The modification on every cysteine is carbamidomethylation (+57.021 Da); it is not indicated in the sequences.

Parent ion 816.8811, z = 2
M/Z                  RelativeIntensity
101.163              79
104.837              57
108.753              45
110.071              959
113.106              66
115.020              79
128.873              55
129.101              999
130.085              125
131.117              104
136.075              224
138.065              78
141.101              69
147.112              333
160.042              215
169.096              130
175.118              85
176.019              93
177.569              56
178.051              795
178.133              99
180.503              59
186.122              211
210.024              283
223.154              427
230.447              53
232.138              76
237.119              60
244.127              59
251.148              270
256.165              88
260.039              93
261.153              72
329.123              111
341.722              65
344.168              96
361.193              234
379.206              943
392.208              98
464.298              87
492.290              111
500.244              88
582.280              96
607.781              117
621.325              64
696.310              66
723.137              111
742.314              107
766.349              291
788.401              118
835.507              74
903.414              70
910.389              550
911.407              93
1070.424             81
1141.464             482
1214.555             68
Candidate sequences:
1. LQHIACPACGTYNK, 0.99
Calculated monoisotopic mass: 1631.7548 Da
Matched intensity: 48%
Bond coverage: 8 of 13
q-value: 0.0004
Organism: Streptomyces coelicolor
Neutral mass: 1631.748 Da
Residues whose order the peaks leave open: L1-Q2, C6-A8, G10-Y12
Ion assignments:
  129.101 y(1)-H2O
  110.071 immonium H
  379.206 b(3)
  1141.464 y(10)
  147.112 y(1)
  361.193 b(3)-H2O
  136.075 immonium Y
  130.085 y(1)-NH3
  329.123 int(ACP)
  492.290 b(4)
  742.314 y(6)
  582.280 y(5)
  464.298 a(4)
  1070.424 y(9)
  261.153 y(2)
  696.310 y(12)^2
  244.127 y(2)-NH3

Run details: The biological source of the sample is Streptomyces coelicolor A3(2). Sample conditions: strain: A3(2); material: 70S ribosome fraction; genotype: wblC deletion mutant; treatment: tetracycline; dose: 0.25 µg/ml; time: 2 h. The proteins were cleaved with trypsin. Acquisition details: instrument Q Exactive, fragmentation HCD.